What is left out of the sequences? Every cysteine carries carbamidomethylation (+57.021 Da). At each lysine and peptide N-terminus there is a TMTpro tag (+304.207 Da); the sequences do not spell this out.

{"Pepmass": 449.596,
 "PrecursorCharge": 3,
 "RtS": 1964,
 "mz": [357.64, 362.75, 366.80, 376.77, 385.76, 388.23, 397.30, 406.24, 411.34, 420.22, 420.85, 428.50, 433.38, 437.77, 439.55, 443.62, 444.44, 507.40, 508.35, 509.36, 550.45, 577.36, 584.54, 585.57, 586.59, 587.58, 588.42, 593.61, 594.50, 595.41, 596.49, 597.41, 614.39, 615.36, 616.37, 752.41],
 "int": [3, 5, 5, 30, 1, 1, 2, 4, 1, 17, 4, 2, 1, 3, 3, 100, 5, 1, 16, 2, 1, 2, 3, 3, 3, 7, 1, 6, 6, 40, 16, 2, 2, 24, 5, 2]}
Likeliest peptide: M[Oxidation]SGRSGK, probability 75% / anything else, probability 25%
Fragment assignments:
420.22: b5 2+
443.62: precursor-H2O 3+
508.35: y2
509.36: y2 isotope
595.41: y3
596.49: y3 isotope

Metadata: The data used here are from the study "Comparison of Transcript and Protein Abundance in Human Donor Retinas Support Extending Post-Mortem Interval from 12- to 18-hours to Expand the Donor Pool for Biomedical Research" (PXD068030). Sample: Homo sapiens. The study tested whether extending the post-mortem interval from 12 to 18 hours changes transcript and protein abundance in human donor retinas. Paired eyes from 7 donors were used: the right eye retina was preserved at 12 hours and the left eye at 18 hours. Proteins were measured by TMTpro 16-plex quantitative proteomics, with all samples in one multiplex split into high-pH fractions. The sample: material: retina (macular punch inferior to fovea); mixed in multiplex: post-mortem interval 12 h and 18 h, 7 donors; fraction: high pH fraction 26% acetonitrile. The proteins underwent trypsin digestion. Recorded with CID fragmentation (instrument: Orbitrap Eclipse). Low-resolution MS/MS; allow 0.5 m/z on fragment masses.